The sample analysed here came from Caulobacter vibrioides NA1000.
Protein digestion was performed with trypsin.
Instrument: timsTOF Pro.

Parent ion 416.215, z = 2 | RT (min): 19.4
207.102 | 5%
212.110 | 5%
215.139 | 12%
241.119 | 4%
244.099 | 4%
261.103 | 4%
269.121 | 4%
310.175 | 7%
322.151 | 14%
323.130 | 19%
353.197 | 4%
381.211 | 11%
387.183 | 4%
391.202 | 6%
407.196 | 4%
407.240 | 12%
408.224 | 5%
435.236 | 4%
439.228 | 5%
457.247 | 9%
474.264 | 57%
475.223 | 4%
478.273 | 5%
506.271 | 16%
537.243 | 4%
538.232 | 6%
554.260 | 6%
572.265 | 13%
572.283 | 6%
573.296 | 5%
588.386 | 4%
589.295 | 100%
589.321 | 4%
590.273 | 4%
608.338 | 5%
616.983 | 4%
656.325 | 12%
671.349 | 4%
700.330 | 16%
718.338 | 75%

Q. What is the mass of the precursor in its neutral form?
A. That works out to 830.415 Da: (m/z − 1.00728) × 2.

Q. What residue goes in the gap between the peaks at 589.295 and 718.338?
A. The spacing of 129.043 matches glutamate (E), whose residue mass is 129.043.

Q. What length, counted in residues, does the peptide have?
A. Residues: 7.

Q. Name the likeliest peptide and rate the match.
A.
1) LEDGLER 0.98

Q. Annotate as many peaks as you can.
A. 589.295 y5+, 718.338 y6+, 474.264 y4+, 700.330 y6-H2O+, 572.265 y5-NH3+, 215.139 a2+, 457.247 y4-NH3+

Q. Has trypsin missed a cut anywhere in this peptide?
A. Missed cleavages: none.

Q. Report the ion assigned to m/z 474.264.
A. Ion: y4+. m/z: 474.264. Corresponds to the last 4 residues (GLER), charge 1+.

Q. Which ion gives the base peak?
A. Assignment for m/z 589.295: y5+, i.e. the last 5 residues (DGLER), charge 1+.

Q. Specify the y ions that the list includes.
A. y4, y5 and y6.